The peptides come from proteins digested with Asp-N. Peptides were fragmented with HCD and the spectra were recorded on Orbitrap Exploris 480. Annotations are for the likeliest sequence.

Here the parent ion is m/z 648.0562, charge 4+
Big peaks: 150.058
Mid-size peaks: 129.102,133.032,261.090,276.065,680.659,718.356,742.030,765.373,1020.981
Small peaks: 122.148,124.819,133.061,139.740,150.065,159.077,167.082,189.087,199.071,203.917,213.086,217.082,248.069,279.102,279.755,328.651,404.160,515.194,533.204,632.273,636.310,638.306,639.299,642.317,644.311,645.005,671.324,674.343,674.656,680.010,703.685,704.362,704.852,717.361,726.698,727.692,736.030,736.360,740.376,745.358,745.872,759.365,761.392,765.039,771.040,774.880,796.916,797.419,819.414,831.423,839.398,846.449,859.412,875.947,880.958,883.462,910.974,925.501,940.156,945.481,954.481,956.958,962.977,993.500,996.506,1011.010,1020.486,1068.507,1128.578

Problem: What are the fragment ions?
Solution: y1+ +M (150.058); y2+ +E (279.102); b2+ +DC(cam) (276.065); b3+ +K (404.160); b4+ +E (533.204); b5+ +V (632.273); b6+ +I (745.358); b8+ +GG (859.412); b18++ (1020.486); b18+++ (680.659); b19+++ +L (718.356); b20+++ +A (742.030); b21+++ +S (771.040); y2-H2O+ (261.090); b4-H2O+ (515.194); b19-NH3++ (1068.507); a2+ (248.069); a6+ (717.361); b18++ isotope (1020.981)

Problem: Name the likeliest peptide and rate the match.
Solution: DC(cam)KEVIGGTNHTLERSNQLASEM (0.99)

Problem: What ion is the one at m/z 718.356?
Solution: m/z 718.356 is assigned as b19+++, that is, the first 19 residues (DCKEVIGGTNHTLERSNQL), charge 3+.

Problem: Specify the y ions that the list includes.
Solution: y1 and y2.